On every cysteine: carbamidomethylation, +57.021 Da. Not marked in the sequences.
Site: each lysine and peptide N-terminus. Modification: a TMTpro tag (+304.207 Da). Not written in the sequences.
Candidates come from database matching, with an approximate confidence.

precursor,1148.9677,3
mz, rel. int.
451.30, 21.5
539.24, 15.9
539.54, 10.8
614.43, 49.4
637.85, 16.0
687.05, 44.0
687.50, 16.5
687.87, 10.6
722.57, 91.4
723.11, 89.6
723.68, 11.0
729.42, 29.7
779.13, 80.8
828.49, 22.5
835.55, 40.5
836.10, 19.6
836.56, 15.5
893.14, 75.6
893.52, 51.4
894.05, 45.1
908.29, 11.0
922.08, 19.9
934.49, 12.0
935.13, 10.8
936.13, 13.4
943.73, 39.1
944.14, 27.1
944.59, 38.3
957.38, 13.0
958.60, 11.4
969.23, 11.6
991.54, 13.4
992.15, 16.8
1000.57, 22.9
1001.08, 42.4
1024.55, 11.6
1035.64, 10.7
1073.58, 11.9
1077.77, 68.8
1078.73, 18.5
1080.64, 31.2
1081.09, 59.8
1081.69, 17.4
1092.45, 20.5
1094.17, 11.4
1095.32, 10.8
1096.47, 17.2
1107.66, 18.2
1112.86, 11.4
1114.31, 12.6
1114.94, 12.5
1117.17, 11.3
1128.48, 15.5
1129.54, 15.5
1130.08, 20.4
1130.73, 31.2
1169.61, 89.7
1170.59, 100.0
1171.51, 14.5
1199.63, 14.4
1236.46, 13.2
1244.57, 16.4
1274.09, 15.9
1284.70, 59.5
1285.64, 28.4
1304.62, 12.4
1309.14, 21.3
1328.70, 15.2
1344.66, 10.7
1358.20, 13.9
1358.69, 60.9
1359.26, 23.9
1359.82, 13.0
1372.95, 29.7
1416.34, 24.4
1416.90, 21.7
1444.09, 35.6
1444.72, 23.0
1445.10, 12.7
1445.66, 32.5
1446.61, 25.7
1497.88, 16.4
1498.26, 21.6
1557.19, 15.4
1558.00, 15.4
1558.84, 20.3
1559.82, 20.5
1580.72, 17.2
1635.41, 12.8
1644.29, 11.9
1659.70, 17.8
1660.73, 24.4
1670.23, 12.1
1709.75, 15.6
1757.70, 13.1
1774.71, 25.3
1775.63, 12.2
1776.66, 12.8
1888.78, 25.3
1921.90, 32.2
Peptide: not identified
Observed mass: 3443.881 Da

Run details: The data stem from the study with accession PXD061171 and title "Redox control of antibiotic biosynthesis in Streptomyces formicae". The sample derives from Streptomyces formicae. Experimental condition: material: whole-cell biomass; medium: SFM agar; time: 5 days growth. The sample was digested using trypsin. MS instrument: Orbitrap Eclipse | fragmentation: CID. Fragment tolerance: 0.5 m/z.